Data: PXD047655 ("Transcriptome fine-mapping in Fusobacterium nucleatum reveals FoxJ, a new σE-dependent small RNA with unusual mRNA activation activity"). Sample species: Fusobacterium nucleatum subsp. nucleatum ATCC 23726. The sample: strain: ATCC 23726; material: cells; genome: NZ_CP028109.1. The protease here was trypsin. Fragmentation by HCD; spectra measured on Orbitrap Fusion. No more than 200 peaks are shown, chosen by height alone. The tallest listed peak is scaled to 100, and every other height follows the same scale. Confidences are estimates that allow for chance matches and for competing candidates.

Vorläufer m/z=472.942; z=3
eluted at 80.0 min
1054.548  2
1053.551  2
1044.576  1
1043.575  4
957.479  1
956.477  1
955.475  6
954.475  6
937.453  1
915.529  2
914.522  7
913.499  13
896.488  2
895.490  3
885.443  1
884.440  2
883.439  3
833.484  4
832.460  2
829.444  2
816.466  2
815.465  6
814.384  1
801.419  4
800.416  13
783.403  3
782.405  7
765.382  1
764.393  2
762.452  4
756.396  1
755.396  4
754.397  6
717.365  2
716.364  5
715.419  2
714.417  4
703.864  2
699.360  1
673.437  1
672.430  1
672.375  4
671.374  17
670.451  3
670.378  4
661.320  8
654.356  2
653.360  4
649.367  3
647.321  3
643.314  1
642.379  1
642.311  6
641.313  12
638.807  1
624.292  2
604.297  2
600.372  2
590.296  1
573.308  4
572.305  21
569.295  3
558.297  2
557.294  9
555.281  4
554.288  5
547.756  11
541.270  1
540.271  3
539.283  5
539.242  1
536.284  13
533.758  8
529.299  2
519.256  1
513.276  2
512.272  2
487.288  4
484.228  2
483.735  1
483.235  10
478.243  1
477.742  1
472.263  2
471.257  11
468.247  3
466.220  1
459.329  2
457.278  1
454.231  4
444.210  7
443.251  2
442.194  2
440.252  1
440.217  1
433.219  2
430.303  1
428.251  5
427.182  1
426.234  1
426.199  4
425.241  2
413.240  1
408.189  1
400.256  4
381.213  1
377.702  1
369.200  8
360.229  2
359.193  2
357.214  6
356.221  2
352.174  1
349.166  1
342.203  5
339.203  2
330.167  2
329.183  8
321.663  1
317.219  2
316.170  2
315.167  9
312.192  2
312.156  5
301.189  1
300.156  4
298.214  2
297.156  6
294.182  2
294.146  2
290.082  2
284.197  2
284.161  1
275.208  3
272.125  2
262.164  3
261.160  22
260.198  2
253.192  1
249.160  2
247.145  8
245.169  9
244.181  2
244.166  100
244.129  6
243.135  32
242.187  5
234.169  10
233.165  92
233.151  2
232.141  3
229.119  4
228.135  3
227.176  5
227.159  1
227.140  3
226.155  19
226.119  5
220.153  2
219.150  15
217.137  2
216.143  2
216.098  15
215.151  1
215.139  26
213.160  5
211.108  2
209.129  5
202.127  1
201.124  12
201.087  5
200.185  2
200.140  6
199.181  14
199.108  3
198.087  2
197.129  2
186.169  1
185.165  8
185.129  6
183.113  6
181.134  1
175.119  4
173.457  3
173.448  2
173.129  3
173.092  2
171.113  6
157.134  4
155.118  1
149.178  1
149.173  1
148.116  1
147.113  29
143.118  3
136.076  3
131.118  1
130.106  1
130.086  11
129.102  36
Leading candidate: FIIEVTNIKDPK, probability 99%
Formula: C66H109N15O19; Monoisotopic mass: 1415.8024 Da; Bonds covered: 9 of 11; Source protein: Lipoprotein (HMPREF0397_1998, D5RFL3); Location: 116-127; Stretches of unproven order: F1-I2, E4-V5
Assignments:
| m/z | ion |
|---|---|
| 129.102 | y1-H2O+ |
| 130.086 | y1-NH3+ |
| 130.106 | y1-H2O+ 13C |
| 147.113 | y1+ |
| 148.116 | y1+ 13C |
| 226.155 | y2-H2O+ |
| 227.140 | y2-NH3+ |
| 227.159 | y2-H2O+ 13C |
| 233.165 | a2+ |
| 234.169 | a2+ 13C |
| 244.166 | y2+ |
| 245.169 | y2+ 13C |
| 261.160 | b2+ |
| 262.164 | b2+ 13C |
| 297.156 | internal VTN-H2O |
| 312.156 | internal EVT-H2O |
| 315.167 | internal VTN |
| 316.170 | internal VTN 13C |
| 329.183 | internal TNI |
| 330.167 | internal EVT |
| 342.203 | internal IEV |
| 356.221 | internal IIE |
| 357.214 | internal IKD |
| 359.193 | y3+ |
| 428.251 | internal VTNI |
| 443.251 | internal IEVT |
| 444.210 | internal EVTN |
| 457.278 | internal TNIK |
| 471.257 | internal NIKD |
| 472.263 | internal NIKD 13C |
| 487.288 | y4+ |
| 600.372 | y5+ |
| 714.417 | y6+ |
| 715.419 | y6+ 13C |
| 800.416 | b7-NH3+ |
| 801.419 | b7-NH3+ 13C |
| 815.465 | y7+ |
| 816.466 | y7+ 13C |
| 913.499 | b8-NH3+ |
| 1043.575 | y9+ |
Further peaks fit a co-eluting peptide: VFIVAEISANHGR, 3+, precursor 471.59. Ions: y1+ 175.119, y2+ 232.141, b2+ 247.145, b3+ 360.229, y3+ 369.200, y6+ 641.313, y7+ 754.397, y8+ 883.439, y9+ 954.475, b10+ 1044.576, y10+ 1053.551